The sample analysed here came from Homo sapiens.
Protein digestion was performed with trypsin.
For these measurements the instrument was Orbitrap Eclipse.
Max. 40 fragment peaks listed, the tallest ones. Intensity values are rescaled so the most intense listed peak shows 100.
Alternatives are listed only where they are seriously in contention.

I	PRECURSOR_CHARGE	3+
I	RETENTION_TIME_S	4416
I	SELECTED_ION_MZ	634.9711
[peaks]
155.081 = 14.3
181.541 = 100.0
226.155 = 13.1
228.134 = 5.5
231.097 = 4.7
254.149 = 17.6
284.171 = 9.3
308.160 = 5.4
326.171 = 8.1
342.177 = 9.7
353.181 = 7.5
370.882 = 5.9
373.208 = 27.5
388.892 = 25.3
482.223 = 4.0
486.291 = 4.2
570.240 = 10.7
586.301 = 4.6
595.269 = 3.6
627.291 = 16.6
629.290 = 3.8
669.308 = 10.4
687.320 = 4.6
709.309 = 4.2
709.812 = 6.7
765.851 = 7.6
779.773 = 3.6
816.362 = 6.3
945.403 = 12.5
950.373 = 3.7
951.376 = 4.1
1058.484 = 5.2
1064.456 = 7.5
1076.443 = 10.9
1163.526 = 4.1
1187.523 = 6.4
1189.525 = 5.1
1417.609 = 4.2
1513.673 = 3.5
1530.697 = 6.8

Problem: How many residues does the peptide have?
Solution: It has 17 residues.

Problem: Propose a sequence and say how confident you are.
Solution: ETIEDVEEMLNNLPGVT [99%]

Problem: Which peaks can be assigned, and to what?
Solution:
| m/z | ion |
|---|---|
| 373.21 | y4 |
| 486.29 | y5 |
| 231.10 | b2 |
| 687.32 | b6 |
| 816.36 | b7 |
| 945.40 | b8 |
| 1076.44 | b9 |
| 1189.53 | b10 |
| 1417.61 | b12 |
| 1530.70 | b13 |
| 326.17 | b3-H2O |
| 570.24 | b5-H2O |
| 669.31 | b6-H2O |
| 1513.67 | b13-NH3 |
| 629.29 | precursor-NH3+++ |
| 254.15 | PGV internal |
| 342.18 | LNN internal |

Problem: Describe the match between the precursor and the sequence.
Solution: Against the calculated m/z of 634.9716, the error is -0.7 ppm.

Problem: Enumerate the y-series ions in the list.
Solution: y4 and y5.